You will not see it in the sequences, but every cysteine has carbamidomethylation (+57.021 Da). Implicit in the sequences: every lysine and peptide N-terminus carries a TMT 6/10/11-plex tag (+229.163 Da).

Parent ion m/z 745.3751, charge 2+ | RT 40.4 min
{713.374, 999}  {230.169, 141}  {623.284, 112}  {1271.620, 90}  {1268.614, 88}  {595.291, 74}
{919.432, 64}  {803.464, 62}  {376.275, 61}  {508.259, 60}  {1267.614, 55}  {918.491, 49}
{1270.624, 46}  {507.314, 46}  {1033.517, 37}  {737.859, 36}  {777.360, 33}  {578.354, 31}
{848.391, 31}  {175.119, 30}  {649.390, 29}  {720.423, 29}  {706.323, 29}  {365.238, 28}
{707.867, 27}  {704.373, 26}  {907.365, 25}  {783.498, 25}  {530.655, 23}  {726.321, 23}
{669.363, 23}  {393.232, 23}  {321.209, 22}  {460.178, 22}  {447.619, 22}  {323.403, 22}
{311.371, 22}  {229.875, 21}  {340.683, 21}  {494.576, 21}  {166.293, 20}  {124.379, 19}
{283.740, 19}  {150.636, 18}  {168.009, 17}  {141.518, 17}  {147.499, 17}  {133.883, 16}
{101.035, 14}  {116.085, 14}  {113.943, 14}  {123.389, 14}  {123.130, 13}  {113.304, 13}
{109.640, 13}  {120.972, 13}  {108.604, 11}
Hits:
1. YDDM[Oxidation]AAAMK | 0.99
PTMs: oxidation on M4; Chemical formula: C58[13C]8H106N12[15N]2O20S2; Explained intensity: 67%; Neutral mass: 1488.736 Da; Order not fixed by the main ion series: none
Fragment annotation:
230.169  cleaved tag
365.238  a1
376.275  y1
393.232  b1
507.314  y2
508.259  b2
578.354  y3
595.291  a3
623.284  b3
649.390  y4
706.323  b4-CH4SO
713.374  parent-CH4SO^2+
720.423  y5
777.360  b5-CH4SO
803.464  y6-CH4SO
848.391  b6-CH4SO
918.491  y7-CH4SO
919.432  b7-CH4SO
1033.517  y8-CH4SO

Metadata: The sample was taken from Felis catus. Sample details: material: kidney cortex. Proteolysis: trypsin. These spectra were measured on Orbitrap Fusion Lumos.